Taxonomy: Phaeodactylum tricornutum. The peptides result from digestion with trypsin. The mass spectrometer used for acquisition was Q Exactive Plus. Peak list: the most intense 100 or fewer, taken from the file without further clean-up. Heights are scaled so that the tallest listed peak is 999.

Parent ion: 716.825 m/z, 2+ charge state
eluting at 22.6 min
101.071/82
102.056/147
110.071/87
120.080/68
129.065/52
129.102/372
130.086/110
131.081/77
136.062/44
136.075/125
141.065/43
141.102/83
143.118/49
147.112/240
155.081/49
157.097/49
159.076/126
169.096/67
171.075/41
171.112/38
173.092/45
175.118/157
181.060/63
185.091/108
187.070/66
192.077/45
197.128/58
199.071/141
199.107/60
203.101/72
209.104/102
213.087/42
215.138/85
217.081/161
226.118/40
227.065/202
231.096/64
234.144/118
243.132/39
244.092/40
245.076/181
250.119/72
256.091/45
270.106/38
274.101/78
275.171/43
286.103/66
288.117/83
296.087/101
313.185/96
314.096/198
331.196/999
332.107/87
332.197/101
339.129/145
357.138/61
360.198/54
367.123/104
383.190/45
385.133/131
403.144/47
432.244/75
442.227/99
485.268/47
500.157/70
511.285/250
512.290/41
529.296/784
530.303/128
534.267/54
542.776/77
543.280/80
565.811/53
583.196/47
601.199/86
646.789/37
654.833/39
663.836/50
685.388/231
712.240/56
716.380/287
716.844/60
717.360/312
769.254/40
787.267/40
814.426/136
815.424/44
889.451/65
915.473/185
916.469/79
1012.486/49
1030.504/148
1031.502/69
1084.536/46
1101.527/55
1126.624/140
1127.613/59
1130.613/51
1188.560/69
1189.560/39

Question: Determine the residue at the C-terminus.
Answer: The residue is lysine (K).

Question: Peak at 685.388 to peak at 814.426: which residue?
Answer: The spacing of 129.038 matches glutamate (E), whose residue mass is 129.043.

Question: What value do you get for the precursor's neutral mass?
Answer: From (m/z − 1.00728) × 2 we get 1431.635 Da.

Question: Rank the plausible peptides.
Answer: {"EDSADTEGVPTPSK": 0.99}

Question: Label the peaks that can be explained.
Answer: 102.056 -> a1+; 129.102 -> y1-H2O+; 130.086 -> y1-NH3+; 131.081 -> internal SA-CO; 141.065 -> internal SA-H2O; 147.112 -> y1+; 157.097 -> internal GV; 159.076 -> internal SA; 171.112 -> internal PT-CO; 185.091 -> internal PS; 187.070 -> internal AD; 197.128 -> internal VP; 199.107 -> internal PT; 203.101 -> internal TE-CO; 213.087 -> internal TE-H2O; 217.081 -> a2+; 227.065 -> b2-H2O+; 231.096 -> internal TE; 234.144 -> y2+; 245.076 -> b2+; 256.091 -> internal DSA-H2O; 270.106 -> internal ADT-H2O; 274.101 -> internal DSA; 288.117 -> internal ADT; 313.185 -> y3-H2O+; 314.096 -> b3-H2O+; 331.196 -> y3+; 332.107 -> b3+; 332.197 -> y3+ isotope; 383.190 -> internal EGVP; 385.133 -> b4-H2O+; 403.144 -> b4+; 432.244 -> y4+; 500.157 -> b5-H2O+; 511.285 -> y5-H2O+; 512.290 -> y5-H2O+ isotope; 529.296 -> y5+; 530.303 -> y5+ isotope; 685.388 -> y7+; 787.267 -> b8-H2O+; 814.426 -> y8+; 815.424 -> y8+ isotope; 915.473 -> y9+; 916.469 -> y9+ isotope; 1012.486 -> y10-H2O+; 1030.504 -> y10+; 1031.502 -> y10+ isotope; 1101.527 -> y11+; 1188.560 -> y12+; 1189.560 -> y12+ isotope

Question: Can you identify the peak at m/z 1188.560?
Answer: What appears at m/z 1188.560 is y12+, namely the last 12 residues (SADTEGVPTPSK), charge 1+.

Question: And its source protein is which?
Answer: Uncharacterized protein (PTTT1_LOCUS55710, A0A8J9X9R2), residues 89 to 102.